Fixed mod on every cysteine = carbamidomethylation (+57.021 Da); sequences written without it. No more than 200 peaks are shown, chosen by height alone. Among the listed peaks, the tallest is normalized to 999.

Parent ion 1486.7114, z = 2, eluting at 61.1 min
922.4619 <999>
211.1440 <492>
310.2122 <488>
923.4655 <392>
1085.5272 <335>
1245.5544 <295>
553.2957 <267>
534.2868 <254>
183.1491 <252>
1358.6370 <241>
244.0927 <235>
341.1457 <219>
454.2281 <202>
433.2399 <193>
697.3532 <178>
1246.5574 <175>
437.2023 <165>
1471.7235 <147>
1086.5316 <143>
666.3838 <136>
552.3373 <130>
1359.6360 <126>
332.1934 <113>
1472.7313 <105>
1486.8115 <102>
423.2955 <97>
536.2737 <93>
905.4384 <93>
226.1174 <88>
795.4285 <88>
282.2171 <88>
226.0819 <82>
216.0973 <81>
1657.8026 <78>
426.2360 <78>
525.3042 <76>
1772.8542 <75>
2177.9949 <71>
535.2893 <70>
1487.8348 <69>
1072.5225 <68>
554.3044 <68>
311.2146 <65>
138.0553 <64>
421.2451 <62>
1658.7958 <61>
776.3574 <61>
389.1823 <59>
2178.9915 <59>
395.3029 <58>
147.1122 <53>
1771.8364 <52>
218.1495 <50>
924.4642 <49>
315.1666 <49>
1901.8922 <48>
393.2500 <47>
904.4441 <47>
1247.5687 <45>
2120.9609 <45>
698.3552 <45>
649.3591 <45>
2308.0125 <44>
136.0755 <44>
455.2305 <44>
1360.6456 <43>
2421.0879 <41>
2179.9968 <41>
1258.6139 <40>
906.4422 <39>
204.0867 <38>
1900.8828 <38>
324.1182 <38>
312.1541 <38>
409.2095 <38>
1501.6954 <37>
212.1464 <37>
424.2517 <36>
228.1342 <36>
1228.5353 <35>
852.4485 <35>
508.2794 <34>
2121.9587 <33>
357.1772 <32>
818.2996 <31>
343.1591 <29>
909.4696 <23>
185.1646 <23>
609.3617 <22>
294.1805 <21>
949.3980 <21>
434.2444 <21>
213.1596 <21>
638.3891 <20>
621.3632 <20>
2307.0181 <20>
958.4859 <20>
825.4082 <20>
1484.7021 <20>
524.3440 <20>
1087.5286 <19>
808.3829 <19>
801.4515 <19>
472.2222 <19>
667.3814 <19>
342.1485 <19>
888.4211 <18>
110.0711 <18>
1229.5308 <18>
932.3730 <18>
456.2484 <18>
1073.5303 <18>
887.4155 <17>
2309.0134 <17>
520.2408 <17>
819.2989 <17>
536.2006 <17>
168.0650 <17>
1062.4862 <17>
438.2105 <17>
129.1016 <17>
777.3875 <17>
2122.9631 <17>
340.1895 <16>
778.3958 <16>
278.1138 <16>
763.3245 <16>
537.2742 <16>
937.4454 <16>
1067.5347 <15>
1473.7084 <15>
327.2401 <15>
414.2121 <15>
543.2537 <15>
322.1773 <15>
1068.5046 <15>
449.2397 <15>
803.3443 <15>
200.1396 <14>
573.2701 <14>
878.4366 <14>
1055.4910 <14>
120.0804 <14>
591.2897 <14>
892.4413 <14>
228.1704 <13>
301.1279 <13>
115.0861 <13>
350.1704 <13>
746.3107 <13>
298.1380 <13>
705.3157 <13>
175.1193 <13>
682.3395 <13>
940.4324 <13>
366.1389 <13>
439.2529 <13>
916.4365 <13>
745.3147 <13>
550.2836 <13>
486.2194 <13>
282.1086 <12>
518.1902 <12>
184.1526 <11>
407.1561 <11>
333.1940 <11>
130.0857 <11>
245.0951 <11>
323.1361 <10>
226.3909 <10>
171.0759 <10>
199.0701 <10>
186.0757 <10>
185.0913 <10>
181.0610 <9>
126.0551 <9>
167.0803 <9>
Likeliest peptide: NEPLVLEGGYENWLLCYPQYTTNAK (99%)
Mods: only the fixed ones; Formula: C135H198N32O42S; Theoretical neutral mass: 2971.4062 Da; Precursor mass error: +0.7 ppm; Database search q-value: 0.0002; Species: Homo sapiens; Order taken from the database: N1-E2
Marked peaks: 129.1016 y1-H2O; 130.0857 y1-NH3; 136.0755 imm. Y; 147.1122 y1; 183.1491 internal-PL-CO; 184.1526 internal-PL-CO iso1; 185.1646 internal-LV-CO; 200.1396 y2-H2O; 211.1440 internal-PL; 212.1464 internal-PL iso1; 213.1596 internal-LV; 216.0973 a2; 218.1495 y2; 226.0819 b2-H2O; 226.1174 internal-PQ; 244.0927 b2; 245.0951 b2 iso1; 278.1138 internal-GGY; 301.1279 internal-NW; 310.2122 internal-PLV; 311.2146 internal-PLV iso1; 315.1666 y3-NH3; 323.1361 b3-H2O; 324.1182 b3-NH3; 332.1934 y3; 333.1940 y3 iso1; 341.1457 b3; 342.1485 b3 iso1; 357.1772 internal-LEGG; 389.1823 internal-YPQ; 407.1561 internal-YEN; 414.2121 internal-NWL; 423.2955 internal-PLVL; 426.2360 a4; 433.2399 y4; 434.2444 y4 iso1; 437.2023 b4-NH3; 439.2529 internal-EPLV; 454.2281 b4; 455.2305 b4 iso1; 525.3042 a5; 534.2868 y5; 535.2893 y5 iso1; 536.2737 b5-NH3; 537.2742 b5-NH3 iso1; 543.2537 internal-ENWL; 552.3373 internal-PLVLE; 553.2957 b5; 554.3044 b5 iso1; 609.3617 internal-PLVLEG; 638.3891 a6; 649.3591 b6-NH3; 666.3838 b6; 667.3814 b6 iso1; 697.3532 y6; 698.3552 y6 iso1; 705.3157 internal-PQYTTN; 795.4285 b7; 808.3829 y7-NH3; 825.4082 y7; 852.4485 b8; 892.4413 b9-NH3; 904.4441 y8-H2O; 905.4384 y8-NH3; 906.4422 y8-NH3 iso1; 909.4696 b9; 922.4619 y8; 923.4655 y8 iso1; 924.4642 y8 iso2; 1055.4910 b10-NH3; 1068.5046 y9-NH3; 1072.5225 b10; 1073.5303 b10 iso1; 1085.5272 y9; 1086.5316 y9 iso1; 1087.5286 y9 iso2; 1228.5353 y10-NH3; 1229.5308 y10-NH3 iso1; 1245.5544 y10; 1246.5574 y10 iso1; 1247.5687 y10 iso2; 1358.6370 y11; 1359.6360 y11 iso1; 1360.6456 y11 iso2; 1471.7235 y12; 1472.7313 y12 iso1; 1473.7084 a13; 1501.6954 b13; 1657.8026 y13; 1658.7958 y13 iso1; 1771.8364 y14; 1772.8542 y14 iso1; 1900.8828 y15; 1901.8922 y15 iso1; 2120.9609 y17; 2121.9587 y17 iso1; 2122.9631 y17 iso2; 2177.9949 y18; 2178.9915 y18 iso1; 2179.9968 y18 iso2; 2307.0181 y19; 2308.0125 y19 iso1; 2309.0134 y19 iso2; 2421.0879 b20-H2O

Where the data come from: The specimen is from Homo sapiens. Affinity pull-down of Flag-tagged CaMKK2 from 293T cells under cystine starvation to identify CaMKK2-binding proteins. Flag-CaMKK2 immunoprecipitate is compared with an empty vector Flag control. Experimental condition: strain: HEK293T; material: cells; genotype: Flag empty vector; treatment: pull-down control (Flag empty vector); extract: anti-Flag immunoprecipitate. The proteins were cleaved with trypsin. The spectra come from Q Exactive, and fragmentation was by HCD.